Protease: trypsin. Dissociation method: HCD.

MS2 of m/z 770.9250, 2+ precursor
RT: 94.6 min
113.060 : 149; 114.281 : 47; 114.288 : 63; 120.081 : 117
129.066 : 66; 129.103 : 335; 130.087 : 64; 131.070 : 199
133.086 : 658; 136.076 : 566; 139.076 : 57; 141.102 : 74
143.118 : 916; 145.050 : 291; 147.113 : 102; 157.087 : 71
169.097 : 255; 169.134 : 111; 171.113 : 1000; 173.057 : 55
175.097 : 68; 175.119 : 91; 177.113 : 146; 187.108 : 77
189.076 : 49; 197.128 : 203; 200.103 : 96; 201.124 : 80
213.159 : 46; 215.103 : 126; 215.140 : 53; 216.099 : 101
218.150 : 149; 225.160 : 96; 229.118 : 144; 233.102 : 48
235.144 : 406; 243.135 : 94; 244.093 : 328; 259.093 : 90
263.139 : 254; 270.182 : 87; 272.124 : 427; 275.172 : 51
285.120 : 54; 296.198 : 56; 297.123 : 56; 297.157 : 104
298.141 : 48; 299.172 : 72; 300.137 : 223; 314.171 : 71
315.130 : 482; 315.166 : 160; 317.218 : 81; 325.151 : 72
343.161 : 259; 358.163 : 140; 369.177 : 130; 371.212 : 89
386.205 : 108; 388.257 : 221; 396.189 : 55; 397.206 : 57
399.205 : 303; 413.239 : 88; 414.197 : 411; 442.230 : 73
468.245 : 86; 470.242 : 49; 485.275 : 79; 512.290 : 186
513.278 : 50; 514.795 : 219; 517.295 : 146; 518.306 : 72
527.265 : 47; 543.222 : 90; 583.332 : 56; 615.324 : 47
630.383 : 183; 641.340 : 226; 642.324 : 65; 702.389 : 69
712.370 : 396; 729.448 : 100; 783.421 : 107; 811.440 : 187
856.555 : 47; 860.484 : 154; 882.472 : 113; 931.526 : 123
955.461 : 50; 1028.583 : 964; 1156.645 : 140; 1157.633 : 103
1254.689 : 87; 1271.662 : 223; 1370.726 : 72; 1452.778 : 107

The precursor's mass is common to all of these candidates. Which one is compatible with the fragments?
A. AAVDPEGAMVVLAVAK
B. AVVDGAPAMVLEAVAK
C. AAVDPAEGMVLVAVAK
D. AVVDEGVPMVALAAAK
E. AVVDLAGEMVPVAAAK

B

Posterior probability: 99%
What each peak is:
y1-H2O: 129.103
y1-NH3: 130.087
a2: 143.118
y1: 147.113
b2: 171.113
y2-NH3: 201.124
y2: 218.150
internal DGA: 244.093
b3: 270.182
internal VDG: 272.124
internal GAPA: 297.157
internal PAM: 300.137
internal VVD: 314.171
y3: 317.218
internal VDGA: 343.161
y4: 388.257
internal PAMV: 399.205
internal VLEA: 413.239
b5: 442.230
internal PAMVL: 512.290
y10(2+): 514.795
y5: 517.295
y6: 630.383
y7: 729.448
y8: 860.484
y9: 931.526
y10: 1028.583
y12: 1156.645
y13: 1271.662
y14: 1370.726
y15-NH3: 1452.778